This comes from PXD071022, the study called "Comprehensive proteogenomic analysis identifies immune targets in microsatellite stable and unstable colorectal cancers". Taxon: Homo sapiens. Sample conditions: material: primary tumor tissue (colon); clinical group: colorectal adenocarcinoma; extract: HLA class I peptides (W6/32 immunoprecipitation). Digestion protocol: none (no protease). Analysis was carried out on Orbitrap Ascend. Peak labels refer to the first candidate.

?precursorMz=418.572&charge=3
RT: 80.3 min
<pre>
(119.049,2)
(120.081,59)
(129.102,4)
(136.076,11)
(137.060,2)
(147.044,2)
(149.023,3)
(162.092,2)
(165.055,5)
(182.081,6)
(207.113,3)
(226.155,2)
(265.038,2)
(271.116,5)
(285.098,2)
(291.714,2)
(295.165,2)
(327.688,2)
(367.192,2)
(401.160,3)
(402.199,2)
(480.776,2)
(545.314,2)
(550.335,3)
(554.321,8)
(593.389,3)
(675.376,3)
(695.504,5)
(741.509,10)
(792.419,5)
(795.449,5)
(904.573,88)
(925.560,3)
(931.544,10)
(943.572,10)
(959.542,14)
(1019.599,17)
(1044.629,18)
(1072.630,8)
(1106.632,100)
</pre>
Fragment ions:
1106.63,y9
904.57,y7
120.08,immonium F
1044.63,a9
1019.60,y8
959.54,b8
136.08,immonium Y
931.54,a8
1072.63,b9
182.08,y1
207.11,a2
367.19,b6²⁺
295.17,y2
Suggested sequence: FSDARRLLLY (confidence 99%)
Modified residues: none
Monoisotopic mass: 1252.6928 Da
Backbone bonds with an ion: 6 of 9
Protein match: Phospholipid-transporting ATPase ABCA1 (ABCA1, O95477)
Position in protein: 106-115
Organism: Homo sapiens
Residues whose order the peaks leave open: A4-R6